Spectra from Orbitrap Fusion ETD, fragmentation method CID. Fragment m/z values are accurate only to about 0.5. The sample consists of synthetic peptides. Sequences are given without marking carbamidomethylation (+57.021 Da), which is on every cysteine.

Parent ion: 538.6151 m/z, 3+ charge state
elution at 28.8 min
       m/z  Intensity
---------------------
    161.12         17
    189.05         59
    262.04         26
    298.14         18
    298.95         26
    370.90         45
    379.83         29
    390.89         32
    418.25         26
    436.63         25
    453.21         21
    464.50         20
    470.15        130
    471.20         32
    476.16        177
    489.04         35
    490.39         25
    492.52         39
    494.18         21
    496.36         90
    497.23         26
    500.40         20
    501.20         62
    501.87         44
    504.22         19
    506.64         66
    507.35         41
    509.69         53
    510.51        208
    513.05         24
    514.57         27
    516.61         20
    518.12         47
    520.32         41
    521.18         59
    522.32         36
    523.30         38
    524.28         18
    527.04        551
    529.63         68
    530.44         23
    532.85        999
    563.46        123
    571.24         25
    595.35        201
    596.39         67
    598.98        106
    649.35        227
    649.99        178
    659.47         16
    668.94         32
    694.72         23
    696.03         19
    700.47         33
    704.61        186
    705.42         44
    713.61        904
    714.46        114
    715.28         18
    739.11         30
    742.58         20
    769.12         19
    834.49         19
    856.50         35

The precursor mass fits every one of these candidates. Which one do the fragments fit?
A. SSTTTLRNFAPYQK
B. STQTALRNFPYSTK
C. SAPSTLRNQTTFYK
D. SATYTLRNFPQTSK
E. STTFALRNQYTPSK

B. Matching b and y ions: 0 for A, 15 for B, 3 for C, 3 for D and 6 for E.

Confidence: secure
Marked peaks: 595.35 y5, 856.50 y7, 563.46 y9²⁺, 598.98 y10²⁺, 649.35 y11²⁺, 713.61 y12²⁺, 476.16 y12³⁺, 189.05 b2, 418.25 b4, 379.83 b7²⁺, 510.51 b9²⁺, 704.61 y12-H2O²⁺, 470.15 y12-H2O³⁺, 532.85 precursor-H2O³⁺, 596.39 y5 iso1